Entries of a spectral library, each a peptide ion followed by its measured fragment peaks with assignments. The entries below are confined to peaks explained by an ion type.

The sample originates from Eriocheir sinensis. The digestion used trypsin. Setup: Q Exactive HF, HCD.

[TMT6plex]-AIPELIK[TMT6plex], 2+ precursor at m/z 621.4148
1) 102.0552 (0.084) immonium E
2) 227.1026 (0.085) internal-PE
3) 230.1700 (0.971) tag ion
4) 273.2120 (0.241) a1
5) 301.2070 (0.932) b1
6) 340.1864 (0.124) internal-IPE
7) 376.2752 (0.728) y1
8) 386.2962 (0.335) a2
9) 414.2909 (0.956) b2
10) 489.3593 (0.216) y2
11) 602.4437 (0.163) y3
12) 640.3854 (0.089) b4
13) 753.4700 (0.065) b5
14) 828.5382 (1.000) y5
15) 941.6170 (0.081) y6
Confidence in the match: 95%

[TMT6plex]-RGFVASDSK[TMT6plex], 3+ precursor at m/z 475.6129
1) 120.0810 (0.122) immonium F
2) 203.0661 (0.097) internal-SD
3) 230.1700 (0.513) tag ion
4) 295.6839 (0.120) b3++
5) 345.2178 (0.207) b4++
6) 376.2752 (0.363) y1
7) 380.7372 (0.246) b5++
8) 424.2522 (0.095) b6++
9) 426.2657 (0.085) b2-NH3
10) 463.3073 (0.900) y2
11) 469.6092 (0.227) parent-H2O+++
12) 481.7663 (1.000) b7++
13) 525.2813 (0.096) b8++
14) 573.3341 (0.536) b3-NH3
15) 578.3337 (0.400) y3
16) 665.3659 (0.535) y4
17) 672.4032 (0.295) b4-NH3
18) 689.4277 (0.102) b4
19) 736.4028 (0.380) y5
20) 743.4400 (0.140) b5-NH3
21) 962.5244 (0.148) b7
Confidence in the match: 99%

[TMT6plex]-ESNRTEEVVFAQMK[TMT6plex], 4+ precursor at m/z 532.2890
1) 101.0713 (0.149) immonium Q
2) 104.0532 (0.126) immonium M
3) 120.0810 (0.989) immonium F
4) 200.1030 (0.072) internal-AQ
5) 230.1701 (0.315) tag ion
6) 376.2754 (0.866) y1
7) 473.7441 (0.074) b6++
8) 507.3160 (0.665) y2
9) 538.2642 (0.545) b7++
10) 587.7987 (0.705) b8++
11) 618.3480 (0.245) y3-NH3
12) 635.3745 (0.188) y3
13) 637.3326 (1.000) b9++
14) 689.3831 (0.053) y4-NH3
15) 696.8694 (0.134) y10-H2O++
16) 706.4112 (0.072) y4
17) 710.8665 (0.495) b10++
18) 746.3856 (0.218) b11++
19) 810.4146 (0.072) b12++
20) 1174.5980 (0.054) b8
21) 1273.6670 (0.051) b9
Confidence in the match: 99%

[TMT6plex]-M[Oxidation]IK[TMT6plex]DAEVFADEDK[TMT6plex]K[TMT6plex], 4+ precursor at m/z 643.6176
1) 230.1700 (0.137) tag ion
2) 367.2700 (0.128) y2++
3) 376.2750 (0.043) y1
4) 424.7838 (0.029) y3++
5) 481.7906 (0.024) b4++
6) 489.3049 (0.106) y4++
7) 581.8301 (0.025) b6++
8) 582.3340 (0.025) y6++
9) 627.6182 (0.957) parent-CH4SO++++
10) 627.8687 (1.000) parent-CH4SO++++ M+1
11) 655.8698 (0.037) y7++
12) 694.7253 (0.020) y12+++
13) 705.4036 (0.030) y8++
14) 732.4158 (0.025) y13+++
15) 805.4455 (0.104) y10++
Confidence in the match: 99%